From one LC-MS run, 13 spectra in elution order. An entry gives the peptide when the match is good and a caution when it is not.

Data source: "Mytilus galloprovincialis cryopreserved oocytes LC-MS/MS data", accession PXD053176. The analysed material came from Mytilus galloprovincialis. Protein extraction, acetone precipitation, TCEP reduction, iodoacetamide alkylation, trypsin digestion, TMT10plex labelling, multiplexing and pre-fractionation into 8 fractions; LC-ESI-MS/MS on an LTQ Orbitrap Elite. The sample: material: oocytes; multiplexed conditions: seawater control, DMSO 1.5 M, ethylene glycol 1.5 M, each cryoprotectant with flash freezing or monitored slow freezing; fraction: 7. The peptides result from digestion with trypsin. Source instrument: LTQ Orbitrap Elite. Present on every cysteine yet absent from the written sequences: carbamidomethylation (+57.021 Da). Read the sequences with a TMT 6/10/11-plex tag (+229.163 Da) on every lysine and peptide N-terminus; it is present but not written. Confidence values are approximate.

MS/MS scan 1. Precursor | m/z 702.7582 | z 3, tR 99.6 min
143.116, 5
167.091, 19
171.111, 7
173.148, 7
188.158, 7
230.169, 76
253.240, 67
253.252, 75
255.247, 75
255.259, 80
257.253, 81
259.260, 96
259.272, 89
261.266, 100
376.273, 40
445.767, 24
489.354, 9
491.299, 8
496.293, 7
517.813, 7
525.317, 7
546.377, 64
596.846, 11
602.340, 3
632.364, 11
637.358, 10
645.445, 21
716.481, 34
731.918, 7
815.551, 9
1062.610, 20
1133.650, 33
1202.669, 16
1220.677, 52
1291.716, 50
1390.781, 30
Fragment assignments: 376.27 y1; 489.35 y2; 546.38 y3; 645.45 y4; 716.48 y5; 815.55 y6; 445.77 b4++; 496.29 b5++; 1062.61 b6; 1133.65 b7; 1220.68 b8; 1291.72 b9; 1390.78 b10; 1202.67 b8-H2O; 637.36 b9-H2O++; 230.17 whole tag
Peptide: TSKDTAASAVAVGLK - 99%
Intensity explained: 39%
Protein match: Trifunctional enzyme subunit alpha, mitochondrial (MGAL_10B033388, A0A8B6CMG1)
Order not fixed by the main ion series: T1-D4

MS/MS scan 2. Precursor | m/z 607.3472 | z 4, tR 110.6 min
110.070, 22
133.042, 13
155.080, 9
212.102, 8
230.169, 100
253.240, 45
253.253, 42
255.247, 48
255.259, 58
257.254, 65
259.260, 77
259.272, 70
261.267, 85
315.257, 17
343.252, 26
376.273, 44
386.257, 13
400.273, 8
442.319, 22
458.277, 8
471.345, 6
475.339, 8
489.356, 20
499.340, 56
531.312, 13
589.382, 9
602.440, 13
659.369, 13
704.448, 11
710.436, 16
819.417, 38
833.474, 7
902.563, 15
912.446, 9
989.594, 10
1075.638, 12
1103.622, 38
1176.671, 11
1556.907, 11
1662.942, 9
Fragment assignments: 376.27 y1; 819.42 y5; 1176.67 y6; 1556.91 y10; 343.25 b1; 442.32 b2; 499.34 b3; 710.44 b5; 315.26 a1; 471.35 a3; 133.04 C(cam) immonium; 230.17 whole tag
Peptide: LVGPNCPGIIKPGECK - 99%
Intensity explained: 33%
Protein match: Succinate--CoA ligase [ADP/GDP-forming] subunit alpha, mitochondrial (MGAL_10B010943, A0A8B6FPV0)
Order not fixed by the main ion series: P4-N5, P7-I10, P12-C15

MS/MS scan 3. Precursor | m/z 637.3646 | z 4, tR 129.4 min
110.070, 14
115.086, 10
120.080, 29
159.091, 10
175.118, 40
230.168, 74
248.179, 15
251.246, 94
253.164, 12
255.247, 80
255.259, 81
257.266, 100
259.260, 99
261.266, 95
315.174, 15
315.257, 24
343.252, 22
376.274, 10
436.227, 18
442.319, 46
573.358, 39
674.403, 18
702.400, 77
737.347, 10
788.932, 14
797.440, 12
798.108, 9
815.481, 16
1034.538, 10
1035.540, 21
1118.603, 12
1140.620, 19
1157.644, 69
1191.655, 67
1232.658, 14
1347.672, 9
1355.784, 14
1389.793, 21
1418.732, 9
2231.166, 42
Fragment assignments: 175.12 y1; 436.23 y3; 737.35 y6; 1191.66 y8; 1389.79 y10; 343.25 b1; 442.32 b2; 573.36 b3; 702.40 b4; 815.48 b5; 1157.64 b8; 1355.78 b10; 1140.62 b8-NH3; 315.26 a1; 674.40 a4; 120.08 F immonium; 230.17 whole tag
Peptide: IVMELRADVVPKTAENFR - 99%
Intensity explained: 43%
Protein match: Peptidyl-prolyl cis-trans isomerase (MGAL_10B026660, A0A8B6BIH5)
Order not fixed by the main ion series: R6-D8, P11-K12, T13-E15, N16-F17

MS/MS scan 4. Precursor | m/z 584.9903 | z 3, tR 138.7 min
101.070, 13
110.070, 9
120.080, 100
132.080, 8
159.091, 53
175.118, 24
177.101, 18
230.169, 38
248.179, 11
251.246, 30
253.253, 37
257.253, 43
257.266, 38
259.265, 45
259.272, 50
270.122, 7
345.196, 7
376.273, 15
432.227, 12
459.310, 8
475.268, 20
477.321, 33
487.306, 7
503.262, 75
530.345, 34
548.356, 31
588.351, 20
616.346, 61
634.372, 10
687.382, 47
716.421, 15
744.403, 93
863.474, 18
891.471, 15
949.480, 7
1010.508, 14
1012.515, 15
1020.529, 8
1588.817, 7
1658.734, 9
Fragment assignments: 376.27 y1; 477.32 y2; 548.36 y3; 345.20 b1; 432.23 b2; 503.26 b3; 616.35 b4; 687.38 b5; 744.40 b6; 891.47 b7; 459.31 y2-H2O; 530.35 y3-H2O; 716.42 y4-H2O; 475.27 a3; 588.35 a4; 863.47 a7; 101.07 Q immonium; 120.08 F immonium; 159.09 W immonium; 230.17 whole tag
Peptide: DSAIAGFQWATK - 99%
Intensity explained: 64%
Protein match: Elongation factor 2 (MGAL_10B026869, A0A8B6EYD8)
Order not fixed by the main ion series: Q8-W9

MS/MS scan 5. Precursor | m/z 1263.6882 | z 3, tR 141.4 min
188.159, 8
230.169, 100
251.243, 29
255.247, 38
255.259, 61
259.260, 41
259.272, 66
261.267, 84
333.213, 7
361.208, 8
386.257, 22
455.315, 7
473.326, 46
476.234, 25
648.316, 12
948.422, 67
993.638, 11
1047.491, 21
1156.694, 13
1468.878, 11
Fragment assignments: 473.33 y2; 993.64 y4; 1156.69 y5; 361.21 b1; 476.23 b2; 648.32 b4; 948.42 b7; 1047.49 b8; 455.32 y2-H2O; 333.21 a1; 230.17 whole tag
Peptide: MDATANDVPKPYEVQGFPTIYYKPK - 90%
Intensity explained: 47%
Protein match: Protein disulfide-isomerase (MGAL_10B041861, A0A8B6G1S8)
Order not fixed by the main ion series: A3-T4, A5-D7, P9-I20, Y22-K23, P24-K25

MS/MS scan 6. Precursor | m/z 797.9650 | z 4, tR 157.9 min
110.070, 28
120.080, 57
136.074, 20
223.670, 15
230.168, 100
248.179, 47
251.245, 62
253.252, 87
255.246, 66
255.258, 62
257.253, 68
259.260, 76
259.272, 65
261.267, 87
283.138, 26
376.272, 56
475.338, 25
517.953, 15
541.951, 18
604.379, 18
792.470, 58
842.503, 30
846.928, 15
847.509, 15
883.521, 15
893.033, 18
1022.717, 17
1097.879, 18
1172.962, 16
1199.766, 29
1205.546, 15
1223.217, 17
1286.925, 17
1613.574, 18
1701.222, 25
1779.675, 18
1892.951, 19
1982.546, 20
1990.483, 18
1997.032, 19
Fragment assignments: 376.27 y1; 475.34 y2; 604.38 y3; 842.50 b6; 1199.77 b7; 883.52 b13-H2O++; 283.14 internal-PAN; 120.08 F immonium; 230.17 whole tag
Peptide: VETGIIKPGMVVTFAPANISTEVK - 90%
Intensity explained: 25%
Protein match: Elongation factor 1-alpha (EF1-alpha, Q6BD10)
Order not fixed by the main ion series: V1-I6, P8-T21

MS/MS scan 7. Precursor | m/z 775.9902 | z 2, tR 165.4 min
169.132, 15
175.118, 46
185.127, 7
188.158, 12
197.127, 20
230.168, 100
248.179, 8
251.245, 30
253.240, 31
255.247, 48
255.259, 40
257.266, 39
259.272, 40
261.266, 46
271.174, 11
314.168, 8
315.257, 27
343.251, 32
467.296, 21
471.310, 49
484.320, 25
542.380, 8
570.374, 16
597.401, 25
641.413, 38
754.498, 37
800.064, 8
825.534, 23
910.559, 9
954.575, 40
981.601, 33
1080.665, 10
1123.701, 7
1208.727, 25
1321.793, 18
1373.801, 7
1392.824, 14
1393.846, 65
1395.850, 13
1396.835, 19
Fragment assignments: 175.12 y1; 484.32 y4; 597.40 y5; 910.56 y8; 981.60 y9; 1080.67 y10; 1208.73 y11; 343.25 b1; 471.31 b2; 570.37 b3; 641.41 b4; 754.50 b5; 825.53 b6; 954.58 b7; 271.17 y2-NH3; 467.30 y4-NH3; 315.26 a1; 542.38 a3; 169.13 internal-PV-CO; 185.13 internal-AL; 197.13 internal-PV; 314.17 internal-LAE; 230.17 whole tag
Peptide: LQVALAEIPVIR - 99%
Intensity explained: 58%
Protein match: Hflx-type G domain-containing protein (MGAL_10B069252, A0A8B6EY96)
Order not fixed by the main ion series: P9-I11

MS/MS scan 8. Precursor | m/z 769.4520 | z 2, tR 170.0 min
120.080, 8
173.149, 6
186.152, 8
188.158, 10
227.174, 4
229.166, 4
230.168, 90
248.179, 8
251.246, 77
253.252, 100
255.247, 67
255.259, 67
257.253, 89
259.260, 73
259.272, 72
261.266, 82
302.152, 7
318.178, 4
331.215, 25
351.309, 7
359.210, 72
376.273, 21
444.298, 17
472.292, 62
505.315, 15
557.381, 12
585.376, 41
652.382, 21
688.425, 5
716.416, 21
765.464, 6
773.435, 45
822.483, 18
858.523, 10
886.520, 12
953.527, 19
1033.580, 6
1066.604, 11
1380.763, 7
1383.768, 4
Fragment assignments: 376.27 y1; 505.32 y2; 652.38 y3; 765.46 y4; 822.48 y5; 953.53 y6; 1066.60 y7; 359.21 b1; 472.29 b2; 585.38 b3; 716.42 b4; 773.44 b5; 886.52 b6; 1033.58 b7; 331.22 a1; 444.30 a2; 557.38 a3; 688.43 a4; 858.52 a6; 302.15 internal-LMG; 318.18 internal-GIF; 120.08 F immonium; 230.17 whole tag
Peptide: ELLMGIFEK - 99%
Intensity explained: 45%
Protein match: RNA helicase (MGAL_10B063379, A0A126Q9D7)
Order not fixed by the main ion series: none

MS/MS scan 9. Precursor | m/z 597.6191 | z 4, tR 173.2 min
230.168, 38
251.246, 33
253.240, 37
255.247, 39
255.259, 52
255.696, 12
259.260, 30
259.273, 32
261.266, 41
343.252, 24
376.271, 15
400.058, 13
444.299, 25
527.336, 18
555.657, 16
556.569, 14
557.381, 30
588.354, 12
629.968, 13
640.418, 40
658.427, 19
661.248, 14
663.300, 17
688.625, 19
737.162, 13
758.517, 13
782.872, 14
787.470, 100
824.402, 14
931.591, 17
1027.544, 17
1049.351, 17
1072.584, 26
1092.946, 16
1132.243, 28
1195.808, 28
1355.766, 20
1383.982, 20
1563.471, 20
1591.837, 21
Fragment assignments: 376.27 y1; 343.25 b1; 444.30 b2; 557.38 b3; 658.43 b4; 787.47 b5; 640.42 b4-H2O; 230.17 whole tag
Peptide: LTLTEVADLNELLKK - 90%
Intensity explained: 29%
Protein match: Large ribosomal subunit protein bL12m (MGAL_10B083196, A0A8B6DAJ6)
Order not fixed by the main ion series: V6-K14

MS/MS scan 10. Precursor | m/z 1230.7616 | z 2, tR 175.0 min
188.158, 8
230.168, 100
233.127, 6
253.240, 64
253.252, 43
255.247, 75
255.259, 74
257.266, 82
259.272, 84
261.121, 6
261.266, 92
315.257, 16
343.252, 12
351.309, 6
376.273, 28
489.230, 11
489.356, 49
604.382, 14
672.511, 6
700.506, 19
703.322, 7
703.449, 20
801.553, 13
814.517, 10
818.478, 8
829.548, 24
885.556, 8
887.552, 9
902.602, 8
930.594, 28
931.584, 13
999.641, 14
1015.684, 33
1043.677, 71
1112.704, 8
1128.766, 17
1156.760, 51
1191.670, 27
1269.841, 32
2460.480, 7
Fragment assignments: 376.27 y1; 489.36 y2; 604.38 y3; 703.45 y4; 818.48 y5; 1191.67 y8; 343.25 b1; 700.51 b2; 829.55 b3; 930.59 b4; 1043.68 b5; 1156.76 b6; 1269.84 b7; 315.26 a1; 672.51 a2; 801.55 a3; 902.60 a4; 1015.68 a5; 1128.77 a6; 489.23 internal-PYLD; 703.32 internal-PYLDVD; 230.17 whole tag
Peptide: IKETLILPYLDVDLK - 99%
Intensity explained: 49%
Order not fixed by the main ion series: P8-L10

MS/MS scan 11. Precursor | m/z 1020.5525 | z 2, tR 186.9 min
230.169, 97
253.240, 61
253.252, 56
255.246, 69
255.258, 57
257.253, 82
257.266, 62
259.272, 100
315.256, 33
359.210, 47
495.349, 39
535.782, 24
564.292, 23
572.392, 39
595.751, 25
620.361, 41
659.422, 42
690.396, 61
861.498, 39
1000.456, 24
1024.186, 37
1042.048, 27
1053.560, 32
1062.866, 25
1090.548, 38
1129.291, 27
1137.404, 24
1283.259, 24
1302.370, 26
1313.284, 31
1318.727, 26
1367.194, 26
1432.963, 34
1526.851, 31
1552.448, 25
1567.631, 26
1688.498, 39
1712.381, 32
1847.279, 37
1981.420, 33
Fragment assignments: 572.39 y3; 659.42 y4; 359.21 b1; 690.40 b4; 230.17 whole tag
Peptide: EFLAWLYNDSPVK - 70%; alternatively EFIAWLYNDSPVK - 20%
The I/L forms fit the peaks equally well.

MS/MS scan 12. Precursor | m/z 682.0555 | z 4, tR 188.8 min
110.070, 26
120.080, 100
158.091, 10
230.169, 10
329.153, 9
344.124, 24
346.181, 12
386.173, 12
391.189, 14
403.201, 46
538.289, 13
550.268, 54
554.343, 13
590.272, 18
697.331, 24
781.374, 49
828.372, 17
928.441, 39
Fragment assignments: 346.18 y4; 403.20 y5; 550.27 y6; 697.33 y7; 828.37 y8; 538.29 b4; 781.37 b7; 391.19 b7++; 928.44 b8; 590.27 b10++; 158.09 y1-NH3; 329.15 y4-NH3; 386.17 y5-NH3; 344.12 internal-PMD; 110.07 H immonium; 120.08 F immonium; 230.17 whole tag
Peptide: GGGHGADFHNPMDIFDMFFGGGGR - 90%
Intensity explained: 97%
Protein match: DnaJ homolog subfamily A member 1 (MGAL_10B072769, A0A8B6BTV6)
Order not fixed by the main ion series: G1-H4, G5-D7, H9-N10, P11-D16, G21-R24

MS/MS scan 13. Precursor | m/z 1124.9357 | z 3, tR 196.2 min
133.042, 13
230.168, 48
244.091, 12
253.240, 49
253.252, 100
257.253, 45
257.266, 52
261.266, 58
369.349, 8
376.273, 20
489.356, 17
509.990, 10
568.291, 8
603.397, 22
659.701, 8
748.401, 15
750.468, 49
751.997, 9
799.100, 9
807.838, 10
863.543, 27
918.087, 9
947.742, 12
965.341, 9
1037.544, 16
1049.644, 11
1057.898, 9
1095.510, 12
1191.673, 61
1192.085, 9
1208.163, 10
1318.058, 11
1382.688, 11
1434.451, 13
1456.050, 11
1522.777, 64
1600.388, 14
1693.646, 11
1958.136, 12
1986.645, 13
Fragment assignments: 376.27 y1; 489.36 y2; 603.40 y3; 750.47 y4; 863.54 y5; 1049.64 y7; 1191.67 b6; 1522.78 b9; 133.04 C(cam) immonium; 230.17 whole tag
Peptide: FNKVEDMAELTCLNEASVLFNLK - 90%
Intensity explained: 36%
Order not fixed by the main ion series: F1-D6, M7-E9, L10-A16, S17-V18